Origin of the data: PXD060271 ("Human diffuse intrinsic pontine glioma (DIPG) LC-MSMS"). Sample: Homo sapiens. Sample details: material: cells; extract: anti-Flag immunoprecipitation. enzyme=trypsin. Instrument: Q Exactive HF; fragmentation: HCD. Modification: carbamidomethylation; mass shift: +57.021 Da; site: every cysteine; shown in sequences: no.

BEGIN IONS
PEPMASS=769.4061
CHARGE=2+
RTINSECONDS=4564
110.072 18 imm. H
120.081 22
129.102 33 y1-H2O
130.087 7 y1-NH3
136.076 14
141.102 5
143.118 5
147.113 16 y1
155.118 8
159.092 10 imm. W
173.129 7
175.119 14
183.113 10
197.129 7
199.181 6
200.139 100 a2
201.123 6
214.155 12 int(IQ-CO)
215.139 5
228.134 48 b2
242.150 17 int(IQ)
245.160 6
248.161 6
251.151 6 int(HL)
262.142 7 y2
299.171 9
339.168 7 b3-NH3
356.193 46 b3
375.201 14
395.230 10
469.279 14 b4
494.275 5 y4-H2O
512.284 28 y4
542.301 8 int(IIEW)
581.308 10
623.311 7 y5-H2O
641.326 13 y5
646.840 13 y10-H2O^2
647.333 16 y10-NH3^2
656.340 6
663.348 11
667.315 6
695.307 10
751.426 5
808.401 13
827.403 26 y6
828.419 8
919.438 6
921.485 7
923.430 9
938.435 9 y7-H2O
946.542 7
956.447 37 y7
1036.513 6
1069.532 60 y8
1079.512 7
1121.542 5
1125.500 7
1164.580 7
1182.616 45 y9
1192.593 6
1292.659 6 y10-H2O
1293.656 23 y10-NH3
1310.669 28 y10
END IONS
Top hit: NIQIIEWEHLDK [secure, 99%]
Mods: none | Error: +2.6 ppm | Intensity explained: 70% | Bonds covered: 9 of 11 | From protein: Solute carrier family 25 member 44 (SLC25A44, Q96H78) | Taxon: Homo sapiens | Neutral mass: 1536.798 Da | Residues whose order the peaks leave open: N1-I2, H9-L10